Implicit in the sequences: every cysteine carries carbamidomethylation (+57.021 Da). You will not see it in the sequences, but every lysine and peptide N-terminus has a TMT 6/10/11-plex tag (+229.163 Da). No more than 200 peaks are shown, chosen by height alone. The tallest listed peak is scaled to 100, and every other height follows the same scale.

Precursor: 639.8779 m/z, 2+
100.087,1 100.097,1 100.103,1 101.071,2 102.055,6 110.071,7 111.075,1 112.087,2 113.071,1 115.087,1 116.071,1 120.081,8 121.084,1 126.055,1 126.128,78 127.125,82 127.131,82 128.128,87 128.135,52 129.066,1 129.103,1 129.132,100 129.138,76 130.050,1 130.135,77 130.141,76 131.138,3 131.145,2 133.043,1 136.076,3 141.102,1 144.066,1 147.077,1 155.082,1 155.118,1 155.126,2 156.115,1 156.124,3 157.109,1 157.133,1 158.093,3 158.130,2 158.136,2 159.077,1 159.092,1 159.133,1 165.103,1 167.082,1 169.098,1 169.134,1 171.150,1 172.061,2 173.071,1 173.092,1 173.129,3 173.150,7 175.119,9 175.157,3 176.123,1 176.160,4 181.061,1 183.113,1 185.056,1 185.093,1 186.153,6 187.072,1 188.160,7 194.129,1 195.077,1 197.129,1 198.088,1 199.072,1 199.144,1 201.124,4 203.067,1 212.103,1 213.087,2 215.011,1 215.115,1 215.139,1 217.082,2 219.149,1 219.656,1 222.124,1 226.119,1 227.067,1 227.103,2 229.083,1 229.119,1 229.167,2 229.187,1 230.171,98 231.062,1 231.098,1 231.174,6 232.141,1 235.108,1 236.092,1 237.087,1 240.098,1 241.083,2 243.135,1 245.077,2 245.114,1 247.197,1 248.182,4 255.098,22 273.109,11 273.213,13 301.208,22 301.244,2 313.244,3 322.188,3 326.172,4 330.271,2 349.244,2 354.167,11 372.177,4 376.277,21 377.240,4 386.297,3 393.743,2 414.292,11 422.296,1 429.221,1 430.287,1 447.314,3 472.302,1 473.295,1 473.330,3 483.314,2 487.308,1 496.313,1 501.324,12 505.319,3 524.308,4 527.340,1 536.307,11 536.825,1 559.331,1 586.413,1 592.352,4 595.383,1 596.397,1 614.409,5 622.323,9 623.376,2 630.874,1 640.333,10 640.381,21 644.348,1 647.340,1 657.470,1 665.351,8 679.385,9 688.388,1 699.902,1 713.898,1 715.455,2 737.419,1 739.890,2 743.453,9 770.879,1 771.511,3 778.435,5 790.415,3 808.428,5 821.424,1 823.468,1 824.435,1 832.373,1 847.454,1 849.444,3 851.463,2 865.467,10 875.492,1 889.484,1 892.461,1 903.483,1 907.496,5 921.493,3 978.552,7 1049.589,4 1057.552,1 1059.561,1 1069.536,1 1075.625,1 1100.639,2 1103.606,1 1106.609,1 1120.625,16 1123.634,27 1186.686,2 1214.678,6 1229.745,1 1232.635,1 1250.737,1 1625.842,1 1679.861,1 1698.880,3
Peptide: ALSLECK (99%)
Modified residues: only the fixed ones
Molecular formula: C50[13C]8H101N11[15N]2O16S
Taxon: Homo sapiens
Matched peaks: 102.055 imm(E); 126.128 reporter ion; 127.125 reporter ion; 127.131 reporter ion; 128.128 reporter ion; 128.135 reporter ion; 129.132 reporter ion; 129.138 reporter ion; 130.135 reporter ion; 130.141 reporter ion; 131.138 reporter ion; 131.145 reporter ion; 133.043 imm(C(cam)); 230.171 whole tag; 231.174 whole tag isotope; 273.213 a1; 301.208 b1; 376.277 y1; 386.297 a2; 414.292 b2; 473.330 a3; 483.314 b3-H2O; 501.324 b3; 536.307 y2; 586.413 a4; 596.397 b4-H2O; 614.409 b4; 630.874 p-H2O++; 647.340 y3-H2O; 665.351 y3; 715.455 a5; 743.453 b5; 778.435 y4; 847.454 y5-H2O; 865.467 y5; 875.492 a6; 903.483 b6; 978.552 y6

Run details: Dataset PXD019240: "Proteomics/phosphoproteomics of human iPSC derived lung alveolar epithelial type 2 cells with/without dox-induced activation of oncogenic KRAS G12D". Sample source (organism): Homo sapiens. Conditions of this sample: strain: iPSC line with NKX2-1 GFP and SFTPC tdTomato reporters; material: iPSC-derived alveolar epithelial type 2 cells; genotype: doxycycline-inducible KRAS G12D in AAVS1; extract: whole proteome; tmt mix: doxycycline vs vehicle. Digestion was done with trypsin. Source instrument: Q Exactive HF-X. Charge deconvolution was applied to those fragments whose charge was readable.